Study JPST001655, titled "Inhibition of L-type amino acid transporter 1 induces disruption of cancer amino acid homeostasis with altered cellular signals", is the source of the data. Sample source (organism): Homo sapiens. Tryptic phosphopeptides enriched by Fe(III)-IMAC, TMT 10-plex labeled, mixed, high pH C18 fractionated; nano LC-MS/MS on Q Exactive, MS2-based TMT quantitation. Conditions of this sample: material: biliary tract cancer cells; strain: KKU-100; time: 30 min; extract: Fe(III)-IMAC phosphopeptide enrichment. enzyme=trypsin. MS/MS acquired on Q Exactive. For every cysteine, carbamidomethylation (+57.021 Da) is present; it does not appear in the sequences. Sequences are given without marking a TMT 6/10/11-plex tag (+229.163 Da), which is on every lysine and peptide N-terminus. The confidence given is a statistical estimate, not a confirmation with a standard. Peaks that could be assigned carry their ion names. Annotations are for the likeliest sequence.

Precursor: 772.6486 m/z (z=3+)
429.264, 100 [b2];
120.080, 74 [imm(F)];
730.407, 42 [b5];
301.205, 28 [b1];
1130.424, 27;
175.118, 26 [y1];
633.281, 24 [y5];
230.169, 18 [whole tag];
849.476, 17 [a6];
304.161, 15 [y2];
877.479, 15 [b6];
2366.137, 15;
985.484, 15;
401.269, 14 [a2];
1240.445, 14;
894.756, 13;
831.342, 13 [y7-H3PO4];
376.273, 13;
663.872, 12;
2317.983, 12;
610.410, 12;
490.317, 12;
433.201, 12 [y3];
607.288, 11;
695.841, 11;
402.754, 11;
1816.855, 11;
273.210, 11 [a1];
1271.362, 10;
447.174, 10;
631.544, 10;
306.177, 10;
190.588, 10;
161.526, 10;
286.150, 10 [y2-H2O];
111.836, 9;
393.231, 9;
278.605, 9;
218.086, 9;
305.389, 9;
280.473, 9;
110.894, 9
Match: AQPFGFIDS(ph)DT(ph)DAEEER
Match probability: 99%
PTMs: phosphorylation on S9 and phosphorylation on T11
Formula: C90[13C]4H141N22[15N]O41P2
Monoisotopic mass: 2314.9235 Da
Cleavages seen: 8 of 16
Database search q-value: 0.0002
Protein: Mediator of DNA damage checkpoint protein 1 (MDC1, Q14676)
Species: Homo sapiens
Stretches of unproven order: P3-G5, I7-D12, A13-E14